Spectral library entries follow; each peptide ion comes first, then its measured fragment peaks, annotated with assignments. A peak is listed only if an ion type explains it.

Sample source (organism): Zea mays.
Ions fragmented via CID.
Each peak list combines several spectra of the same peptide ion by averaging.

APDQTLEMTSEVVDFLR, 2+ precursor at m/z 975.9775
513.220 <470> = b5
550.291 <622> = y4
608.294 <445> = b6-H2O
626.306 <788> = b6
649.357 <488> = y5
738.319 <267> = b7-NH3
748.428 <436> = y6
755.348 <999> = b7
877.469 <279> = y7
886.382 <530> = b8
940.448 <364> = y16^2+
964.497 <520> = y8
966.958 <445> = parent-H2O^2+
967.456 <948> = parent-NH3^2+
987.429 <313> = b9
1065.546 <568> = y9
1196.579 <391> = y10
1325.622 <309> = y11
1539.740 <160> = y13
Certainty: secure